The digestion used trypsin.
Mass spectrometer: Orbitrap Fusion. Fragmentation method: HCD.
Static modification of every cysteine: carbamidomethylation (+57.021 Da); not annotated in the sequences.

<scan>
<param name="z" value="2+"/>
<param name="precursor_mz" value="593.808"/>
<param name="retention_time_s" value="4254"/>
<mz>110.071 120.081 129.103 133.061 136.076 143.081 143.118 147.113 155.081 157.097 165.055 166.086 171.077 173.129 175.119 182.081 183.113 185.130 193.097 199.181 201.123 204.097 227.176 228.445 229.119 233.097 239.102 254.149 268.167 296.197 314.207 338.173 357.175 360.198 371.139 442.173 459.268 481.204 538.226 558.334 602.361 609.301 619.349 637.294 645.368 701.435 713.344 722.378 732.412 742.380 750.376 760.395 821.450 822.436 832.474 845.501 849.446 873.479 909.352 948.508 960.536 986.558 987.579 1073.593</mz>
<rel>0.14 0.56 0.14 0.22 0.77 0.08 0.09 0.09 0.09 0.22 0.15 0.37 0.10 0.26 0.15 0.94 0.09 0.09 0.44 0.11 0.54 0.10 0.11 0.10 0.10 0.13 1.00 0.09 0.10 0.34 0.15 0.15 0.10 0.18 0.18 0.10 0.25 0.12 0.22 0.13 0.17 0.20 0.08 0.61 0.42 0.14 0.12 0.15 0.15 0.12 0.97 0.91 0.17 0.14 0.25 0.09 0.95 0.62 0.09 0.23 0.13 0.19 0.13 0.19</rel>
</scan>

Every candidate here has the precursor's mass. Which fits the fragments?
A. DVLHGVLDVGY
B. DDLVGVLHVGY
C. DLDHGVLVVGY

Answer: C
Matched fragment ions of the b and y series: 6 for A, 5 for B and 10 for C.

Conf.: very strong, 99%
Fragment matches: 110.071 = Imm-H, 129.103 = int GV-CO, 136.076 = Imm-Y, 157.097 = int GV, 182.081 = y1, 201.123 = a2, 229.119 = b2, 239.102 = y2, 338.173 = y3, 481.204 = b4, 538.226 = b5, 609.301 = a6, 637.294 = b6, 722.378 = a7, 750.376 = b7, 821.450 = a8, 849.446 = b8, 948.508 = b9